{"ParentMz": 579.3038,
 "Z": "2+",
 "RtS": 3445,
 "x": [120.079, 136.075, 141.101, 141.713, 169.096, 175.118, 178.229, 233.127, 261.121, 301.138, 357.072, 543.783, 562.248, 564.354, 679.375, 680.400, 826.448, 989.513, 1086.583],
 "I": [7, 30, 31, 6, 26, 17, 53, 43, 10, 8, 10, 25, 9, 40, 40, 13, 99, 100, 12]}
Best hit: APYFDYIIR
ID confidence: high
Chemical formula: C57H80N12O14
Mass error: +1.2 ppm
Explained intensity: 83%
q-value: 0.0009
Source protein: Allophycocyanin gamma subunit (apcD, M9PRP6)
Measured neutral mass: 1156.593 Da
Specificity: one end was not made by the enzyme
Residues the ladder does not order: Y6-I8
Explained peaks:
ion	m/z
imm F	120.079
imm Y	136.075
a2	141.101
b2	169.096
y1	175.118
int. PY-CO	233.127
int. PY	261.121
y8++	543.783
y4	564.354
y5	679.375
y6	826.448
y7	989.513
y8	1086.583

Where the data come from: Source species: Pyropia haitanensis. Sample details: material: thalli; treatment: desiccation to 5% relative water content. Digestion was done with trypsin. Mass spectrometer Orbitrap Fusion Lumos, fragmentation HCD.